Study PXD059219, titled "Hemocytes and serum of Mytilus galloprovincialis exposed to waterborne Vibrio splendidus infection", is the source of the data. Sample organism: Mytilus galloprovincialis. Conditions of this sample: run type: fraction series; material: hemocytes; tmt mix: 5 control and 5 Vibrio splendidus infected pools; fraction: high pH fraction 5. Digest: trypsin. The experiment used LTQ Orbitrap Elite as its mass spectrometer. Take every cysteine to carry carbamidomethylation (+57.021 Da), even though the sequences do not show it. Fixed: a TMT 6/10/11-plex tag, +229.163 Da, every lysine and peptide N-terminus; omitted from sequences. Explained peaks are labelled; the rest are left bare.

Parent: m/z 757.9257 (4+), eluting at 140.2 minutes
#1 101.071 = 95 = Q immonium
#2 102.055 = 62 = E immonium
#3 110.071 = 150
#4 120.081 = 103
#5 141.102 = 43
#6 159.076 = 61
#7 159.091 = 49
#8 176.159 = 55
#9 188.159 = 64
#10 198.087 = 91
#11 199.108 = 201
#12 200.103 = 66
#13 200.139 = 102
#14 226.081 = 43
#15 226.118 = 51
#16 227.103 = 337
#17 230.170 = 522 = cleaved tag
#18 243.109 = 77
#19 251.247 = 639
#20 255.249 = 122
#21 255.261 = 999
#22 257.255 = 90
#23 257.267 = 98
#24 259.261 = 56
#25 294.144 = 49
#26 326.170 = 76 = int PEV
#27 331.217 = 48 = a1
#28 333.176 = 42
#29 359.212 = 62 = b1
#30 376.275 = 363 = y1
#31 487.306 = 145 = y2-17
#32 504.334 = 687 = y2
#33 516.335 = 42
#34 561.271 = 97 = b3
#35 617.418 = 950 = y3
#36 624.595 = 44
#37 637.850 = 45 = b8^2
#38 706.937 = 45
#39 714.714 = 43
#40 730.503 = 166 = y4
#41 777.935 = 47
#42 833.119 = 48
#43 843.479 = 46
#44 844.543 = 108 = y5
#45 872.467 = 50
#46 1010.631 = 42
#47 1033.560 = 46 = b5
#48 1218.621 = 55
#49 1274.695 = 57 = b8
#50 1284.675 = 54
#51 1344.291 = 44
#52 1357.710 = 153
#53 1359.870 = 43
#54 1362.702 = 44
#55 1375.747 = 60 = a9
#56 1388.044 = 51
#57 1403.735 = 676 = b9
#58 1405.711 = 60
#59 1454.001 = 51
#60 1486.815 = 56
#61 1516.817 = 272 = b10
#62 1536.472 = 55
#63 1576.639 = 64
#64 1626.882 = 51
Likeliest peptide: ESDKDIGAELPEVGSAQNILQK
Confidence: 99%
Modified residues: only the fixed ones
Formula: C123[13C]12H225N30[15N]3O44
Calculated monoisotopic mass: 3027.6697 Da
Mass error: +1.3 ppm
Explained intensity: 49%
Backbone bonds with an ion: 11 of 21
Protein: LIM zinc-binding domain-containing protein (MGAL_10B005440, A0A8B6GV25)
Protein positions: 88-109
Species: Mytilus galloprovincialis